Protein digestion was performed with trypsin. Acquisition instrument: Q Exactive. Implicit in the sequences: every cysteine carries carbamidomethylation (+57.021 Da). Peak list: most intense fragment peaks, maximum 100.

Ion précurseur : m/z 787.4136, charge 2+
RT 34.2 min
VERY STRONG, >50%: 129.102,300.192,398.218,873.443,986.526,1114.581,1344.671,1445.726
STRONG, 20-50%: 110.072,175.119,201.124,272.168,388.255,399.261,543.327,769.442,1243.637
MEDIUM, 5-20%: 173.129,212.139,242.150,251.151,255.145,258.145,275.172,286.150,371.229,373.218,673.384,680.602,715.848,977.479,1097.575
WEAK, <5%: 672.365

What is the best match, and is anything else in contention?
KTTEQLSNEGLTPR (0.99)

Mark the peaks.
173.129 [int(LS-CO)]; 175.119 [y1]; 201.124 [int(LS)]; 212.139 [b2-H2O]; 242.150 [int(QL)]; 255.145 [y2-NH3]; 272.168 [y2]; 373.218 [y3]; 543.327 [y5]; 672.365 [y6]; 873.443 [y8]; 986.526 [y9]; 1097.575 [y10-NH3]; 1114.581 [y10]; 1243.637 [y11]; 1344.671 [y12]; 1445.726 [y13]

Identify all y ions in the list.
y1, y2, y3, y5, y6, y8, y9, y10, y11, y12 and y13.

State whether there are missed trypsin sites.
1 skipped, after K1.